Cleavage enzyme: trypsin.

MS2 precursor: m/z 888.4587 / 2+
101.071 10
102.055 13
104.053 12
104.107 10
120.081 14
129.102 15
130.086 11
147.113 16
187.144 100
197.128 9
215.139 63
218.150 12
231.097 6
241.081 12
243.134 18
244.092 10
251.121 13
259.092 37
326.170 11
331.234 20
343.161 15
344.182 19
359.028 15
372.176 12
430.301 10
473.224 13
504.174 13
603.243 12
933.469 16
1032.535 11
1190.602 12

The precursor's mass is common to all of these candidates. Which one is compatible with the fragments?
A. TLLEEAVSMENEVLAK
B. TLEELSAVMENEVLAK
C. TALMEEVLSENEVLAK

B
Ion types: b and y; matched: 7 for A, 10 for B and 4 for C.

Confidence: very high
Fragment ions: 102.055 is imm. E, 104.053 is imm. M, 129.102 is y1-H2O+, 130.086 is y1-NH3+, 147.113 is y1+, 187.144 is a2+, 197.128 is b2-H2O+, 215.139 is b2+, 218.150 is y2+, 231.097 is internal EE-CO, 241.081 is internal EE-H2O, 243.134 is internal LE, 244.092 is internal EN, 259.092 is internal EE, 326.170 is b3-H2O+, 331.234 is y3+, 343.161 is internal NEV, 344.182 is b3+, 372.176 is internal LEE, 430.301 is y4+, 473.224 is b4+, 504.174 is internal MENE, 933.469 is y8+, 1032.535 is y9+, 1190.602 is y11+